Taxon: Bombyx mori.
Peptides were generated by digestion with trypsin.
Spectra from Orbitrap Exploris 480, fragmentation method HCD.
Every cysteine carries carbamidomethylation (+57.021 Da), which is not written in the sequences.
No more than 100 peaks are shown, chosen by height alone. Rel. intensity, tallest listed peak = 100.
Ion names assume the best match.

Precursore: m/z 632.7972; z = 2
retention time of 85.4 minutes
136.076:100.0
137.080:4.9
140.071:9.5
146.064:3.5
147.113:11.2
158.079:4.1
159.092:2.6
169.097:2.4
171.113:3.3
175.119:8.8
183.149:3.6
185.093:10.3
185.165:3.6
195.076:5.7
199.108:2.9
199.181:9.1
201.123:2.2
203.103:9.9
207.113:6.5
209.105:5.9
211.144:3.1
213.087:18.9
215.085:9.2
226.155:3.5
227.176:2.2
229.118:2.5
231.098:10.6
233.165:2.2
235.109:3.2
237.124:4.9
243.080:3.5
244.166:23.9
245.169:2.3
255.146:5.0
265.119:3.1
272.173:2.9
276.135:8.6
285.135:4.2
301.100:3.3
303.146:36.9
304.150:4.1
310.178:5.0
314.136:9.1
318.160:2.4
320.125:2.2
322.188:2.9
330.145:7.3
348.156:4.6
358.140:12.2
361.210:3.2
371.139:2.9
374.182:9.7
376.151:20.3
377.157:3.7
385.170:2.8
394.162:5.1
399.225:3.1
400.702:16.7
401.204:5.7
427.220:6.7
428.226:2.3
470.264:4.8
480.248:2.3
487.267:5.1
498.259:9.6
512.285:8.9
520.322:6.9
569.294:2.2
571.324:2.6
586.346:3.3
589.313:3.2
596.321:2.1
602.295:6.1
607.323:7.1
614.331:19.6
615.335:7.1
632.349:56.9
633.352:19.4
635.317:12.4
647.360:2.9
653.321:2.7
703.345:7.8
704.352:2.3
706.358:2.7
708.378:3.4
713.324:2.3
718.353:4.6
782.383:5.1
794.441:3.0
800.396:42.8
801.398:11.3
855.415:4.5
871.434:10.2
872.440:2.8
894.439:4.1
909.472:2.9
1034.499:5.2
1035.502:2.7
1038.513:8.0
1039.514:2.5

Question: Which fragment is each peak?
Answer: 136.076 = imm. Y, 800.396 = y(7), 303.146 = y(2), 376.151 = b(3)-H2O, 213.087 = b(2)-H2O, 400.702 = y(7)^2+, 635.317 = int PTDLAH, 801.398 = y(7) isotope, 231.098 = b(2), 871.434 = y(8), 203.103 = a(2), 374.182 = y(3), 498.259 = int PTDLA, 314.136 = int PTD, 703.345 = y(6), 427.220 = int PTDL, 207.113 = int YA-CO, 602.295 = y(5), 209.105 = int AH, 401.204 = int TDLA, 1034.499 = y(9), 782.383 = y(7)-H2O, 394.162 = b(3), 487.267 = y(4), 237.124 = int TY-CO, 137.080 = imm. Y isotope, 285.135 = y(2)-H2O, 304.150 = y(2) isotope, 377.157 = b(3)-H2O isotope, 171.113 = int PT-CO, 235.109 = int YA, 265.119 = int TY, 199.108 = int PT, 322.188 = int LAH, 385.170 = int APTD, 872.440 = y(8) isotope, 1035.502 = y(9) isotope, 229.118 = int DL, 169.097 = int AP, 704.352 = y(6) isotope, 428.226 = int PTDL isotope, 201.123 = int DL-CO

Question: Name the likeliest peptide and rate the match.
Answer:
1) ETYAPTDLAHF 0.99